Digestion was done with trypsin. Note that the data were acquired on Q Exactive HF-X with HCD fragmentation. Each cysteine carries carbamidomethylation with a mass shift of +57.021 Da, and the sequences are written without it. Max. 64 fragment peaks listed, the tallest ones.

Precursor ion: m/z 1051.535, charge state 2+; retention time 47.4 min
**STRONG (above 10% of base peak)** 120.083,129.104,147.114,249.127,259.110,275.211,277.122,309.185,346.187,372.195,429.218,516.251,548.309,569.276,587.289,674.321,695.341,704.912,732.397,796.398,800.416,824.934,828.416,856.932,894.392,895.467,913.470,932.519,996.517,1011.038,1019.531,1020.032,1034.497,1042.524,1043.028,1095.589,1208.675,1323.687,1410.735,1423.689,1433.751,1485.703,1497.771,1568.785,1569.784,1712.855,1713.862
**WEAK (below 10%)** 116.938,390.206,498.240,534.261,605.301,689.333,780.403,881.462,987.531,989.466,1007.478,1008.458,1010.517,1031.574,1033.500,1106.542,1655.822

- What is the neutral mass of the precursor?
  (m/z − 1.00728) × 2 = 2101.055 Da.

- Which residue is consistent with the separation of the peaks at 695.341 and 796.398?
  A gap of 101.057 fits threonine (T), residue mass 101.048.

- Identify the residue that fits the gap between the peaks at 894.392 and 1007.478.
  The peaks are 113.086 apart, matching leucine or isoleucine (L/I) with residue mass 113.084.

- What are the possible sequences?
  EFIGSASSDLVTVTM(ox)TGDKK (confidence 99%)

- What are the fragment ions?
  Imm-F = 120.08, y1-18 = 129.10, y1 = 147.11, a2 = 249.13, b2-18 = 259.11, y2 = 275.21, b2 = 277.12, b3-18 = 372.20, b3 = 390.21, b4-18 = 429.22, b5-18 = 516.25, b5 = 534.26, y5 = 548.31, b6-18 = 587.29, b6 = 605.30, b7-18 = 674.32, y6 = 695.34, y7-64 = 732.40, y7 = 796.40, y17-64^2+ = 824.93, y16^2+ = 828.42, y17^2+ = 856.93, b9 = 894.39, y8 = 895.47, y18^2+ = 913.47, y9-64 = 932.52, b10-18 = 989.47, y9 = 996.52, b10 = 1007.48, precursor-64^2+ = 1019.53, precursor-64^2+ 13C = 1020.03, precursor-18^2+ = 1042.52, precursor-17^2+ = 1043.03, y10 = 1095.59, b11 = 1106.54, y11 = 1208.68, y12 = 1323.69, y13 = 1410.74, y14 = 1497.77, y15 = 1568.79, y15 13C = 1569.78, y16 = 1655.82, y17 = 1712.86, y17 13C = 1713.86

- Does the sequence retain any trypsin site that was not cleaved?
  Yes, 1; the enzyme did not cut after K19.

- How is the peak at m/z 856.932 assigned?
  The peak at m/z 856.932 comes from y17^2+, that is, the last 17 residues (GSASSDLVTVTMTGDKK), charge 2+.

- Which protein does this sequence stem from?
  Nucleoid-associated protein RAK27_12075 (RAK27_12075, A0AAW9K6Q2, Carnobacterium maltaromaticum), residues 32 to 51.

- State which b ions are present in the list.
  b2, b3, b5, b6, b9, b10 and b11.